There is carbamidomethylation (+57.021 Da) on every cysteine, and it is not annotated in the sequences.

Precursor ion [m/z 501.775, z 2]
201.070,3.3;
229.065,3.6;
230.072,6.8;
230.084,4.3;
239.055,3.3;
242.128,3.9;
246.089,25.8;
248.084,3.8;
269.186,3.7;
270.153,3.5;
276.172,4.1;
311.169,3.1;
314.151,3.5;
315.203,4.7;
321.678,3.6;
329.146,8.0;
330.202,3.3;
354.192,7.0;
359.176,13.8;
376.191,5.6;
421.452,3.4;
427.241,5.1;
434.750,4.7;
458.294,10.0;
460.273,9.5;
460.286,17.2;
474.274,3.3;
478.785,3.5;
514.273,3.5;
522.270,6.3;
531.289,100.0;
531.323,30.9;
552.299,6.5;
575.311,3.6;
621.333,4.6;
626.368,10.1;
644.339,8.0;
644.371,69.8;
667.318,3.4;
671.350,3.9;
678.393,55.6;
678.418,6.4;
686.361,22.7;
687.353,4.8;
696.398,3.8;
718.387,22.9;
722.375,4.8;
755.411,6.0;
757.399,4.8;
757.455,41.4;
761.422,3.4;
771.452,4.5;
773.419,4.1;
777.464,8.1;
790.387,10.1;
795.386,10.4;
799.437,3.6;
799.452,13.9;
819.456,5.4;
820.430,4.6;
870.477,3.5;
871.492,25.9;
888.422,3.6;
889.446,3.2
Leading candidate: MNLLGAEVR (0.99)
Mods: none; Matched intensity: 42%; Protein: Tryptophan synthase beta chain (trpB, P12290); Protein positions: 161-169; Taxon: Caulobacter vibrioides; Neutral mass: 1001.535 Da; Order taken from the database: A6-R9
Interpreted peaks: 531.29 = y5 | 644.37 = y6 | 757.46 = y7 | 871.49 = y8 | 246.09 = b2 | 359.18 = b3 | 626.37 = y6-H2O | 427.24 = y8-H2O(2+) | 229.07 = b2-NH3 | 474.27 = y4

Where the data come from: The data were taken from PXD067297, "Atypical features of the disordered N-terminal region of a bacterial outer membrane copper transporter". Taxonomy: Caulobacter vibrioides NA1000. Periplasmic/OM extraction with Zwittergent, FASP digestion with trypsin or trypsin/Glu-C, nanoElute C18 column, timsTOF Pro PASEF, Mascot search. Recorded for this sample: strain: NA1000; medium: PYE. Proteolysis: trypsin. Instrument: timsTOF Pro.